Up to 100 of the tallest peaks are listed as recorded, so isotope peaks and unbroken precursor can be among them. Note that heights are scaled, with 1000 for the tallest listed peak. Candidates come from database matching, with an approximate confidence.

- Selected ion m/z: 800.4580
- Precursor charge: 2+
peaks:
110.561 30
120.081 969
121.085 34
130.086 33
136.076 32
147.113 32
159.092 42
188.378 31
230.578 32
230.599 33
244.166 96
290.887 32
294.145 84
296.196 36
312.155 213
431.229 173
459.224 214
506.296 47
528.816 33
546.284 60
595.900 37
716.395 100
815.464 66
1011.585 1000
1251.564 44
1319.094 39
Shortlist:
#1 QTVFLPVVGLVDANK (prob. 90%)
Mods: none | Error: -1.1 ppm | Bond coverage: 5 of 14 | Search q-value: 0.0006 | Observed mass: 1598.901 Da | Order not shown by the fragments: Q1-L5, P6-V7, G9-L10, V11-N14
Labelled peaks:
| m/z | ion |
|---|---|
| 147.113 | y1+ |
| 546.284 | y5+ |
| 716.395 | y7+ |
| 815.464 | y8+ |
| 1011.585 | y10+ |
| 506.296 | y10++ |
| 130.086 | y1-NH3+ |
| 312.155 | b3-NH3+ |
| 459.224 | b4-NH3+ |
| 296.196 | PVV internal |
| 120.081 | imm. F |
| 121.085 | imm. F M+1 |

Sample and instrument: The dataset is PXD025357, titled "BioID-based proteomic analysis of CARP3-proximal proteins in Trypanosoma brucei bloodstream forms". Sampled organism(s): Trypanosoma brucei. Conditions of this sample: material: cells; time: bloodstream form. Digest: trypsin. The experiment used Q Exactive as its mass spectrometer. Processing: isotope clusters collapsed and converted to charge 1; other peaks left as measured.